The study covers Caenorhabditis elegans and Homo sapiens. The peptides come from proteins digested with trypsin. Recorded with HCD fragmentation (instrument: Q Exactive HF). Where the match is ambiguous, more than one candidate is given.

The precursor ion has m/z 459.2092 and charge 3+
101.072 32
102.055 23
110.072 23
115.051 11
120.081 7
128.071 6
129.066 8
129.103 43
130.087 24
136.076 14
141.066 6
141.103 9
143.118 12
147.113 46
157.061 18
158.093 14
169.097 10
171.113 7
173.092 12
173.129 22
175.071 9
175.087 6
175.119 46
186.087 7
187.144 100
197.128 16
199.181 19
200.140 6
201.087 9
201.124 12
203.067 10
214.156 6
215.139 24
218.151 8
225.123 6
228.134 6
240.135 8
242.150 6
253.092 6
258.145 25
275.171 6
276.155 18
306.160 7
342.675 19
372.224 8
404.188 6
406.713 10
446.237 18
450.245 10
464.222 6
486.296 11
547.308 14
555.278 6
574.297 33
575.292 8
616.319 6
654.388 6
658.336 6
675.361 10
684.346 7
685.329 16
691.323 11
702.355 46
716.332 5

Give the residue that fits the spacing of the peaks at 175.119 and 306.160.
The match is methionine (M): gap 131.041, residue mass 131.040.

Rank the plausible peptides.
SDM[Oxidation]VDHQQLMR, 0.99

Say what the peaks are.
175.119 y1+ +R
306.160 y2+ +M
547.308 y4+ +QL
675.361 y5+ +Q
406.713 y6++ +H
464.222 y7++ +D
203.067 b2+ +SD
158.093 y1-NH3+
658.336 y5-NH3+
175.071 a2+
101.072 Imm-Q
110.072 Imm-H

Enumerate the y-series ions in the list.
y1, y2, y4, y5, y6 and y7.

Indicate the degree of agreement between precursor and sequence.
Theoretical m/z = 459.2079, thus error = +2.7 ppm.